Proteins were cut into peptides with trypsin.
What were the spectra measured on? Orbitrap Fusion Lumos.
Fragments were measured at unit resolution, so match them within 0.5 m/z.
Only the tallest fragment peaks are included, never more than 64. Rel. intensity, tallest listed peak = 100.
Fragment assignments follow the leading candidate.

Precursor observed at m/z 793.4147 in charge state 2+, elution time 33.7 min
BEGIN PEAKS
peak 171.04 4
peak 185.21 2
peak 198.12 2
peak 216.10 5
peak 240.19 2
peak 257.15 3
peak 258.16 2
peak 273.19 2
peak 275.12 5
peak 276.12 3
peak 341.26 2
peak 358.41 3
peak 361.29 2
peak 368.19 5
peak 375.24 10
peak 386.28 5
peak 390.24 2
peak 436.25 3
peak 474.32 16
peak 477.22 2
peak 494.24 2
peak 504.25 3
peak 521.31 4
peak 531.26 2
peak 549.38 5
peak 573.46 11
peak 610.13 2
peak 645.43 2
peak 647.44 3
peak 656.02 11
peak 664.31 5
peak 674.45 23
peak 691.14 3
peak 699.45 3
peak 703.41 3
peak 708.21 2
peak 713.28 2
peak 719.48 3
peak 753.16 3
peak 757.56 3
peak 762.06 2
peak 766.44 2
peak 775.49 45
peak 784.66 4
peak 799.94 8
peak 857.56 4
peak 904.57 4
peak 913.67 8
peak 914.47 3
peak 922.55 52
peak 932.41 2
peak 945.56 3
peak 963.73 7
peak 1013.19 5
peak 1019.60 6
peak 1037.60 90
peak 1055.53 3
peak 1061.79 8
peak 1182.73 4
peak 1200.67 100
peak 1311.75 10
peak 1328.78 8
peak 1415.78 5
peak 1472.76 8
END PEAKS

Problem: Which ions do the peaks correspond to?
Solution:
375.24,y3 +VTR
474.32,y4 +V
573.46,y5 +V
674.45,y6 +T
775.49,y7 +T
922.55,y8 +F
1037.60,y9 +D
1200.67,y10 +Y
1328.78,y11 +Q
1415.78,y12 +S
1472.76,y13 +G
171.04,b2 +LG
386.28,b4 +SQ
549.38,b5 +Y
664.31,b6 +D
757.56,y7-H2O
904.57,y8-H2O
1019.60,y9-H2O
1182.73,y10-H2O
1311.75,y11-NH3
656.02,y11-H2O++
240.19,b3-H2O
368.19,b4-H2O
531.26,b5-H2O
647.44,b6-NH3
521.31,a5

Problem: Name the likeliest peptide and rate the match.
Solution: LGSQYDFTTVVVTR
P(correct): 99%
Other possibilities: n/a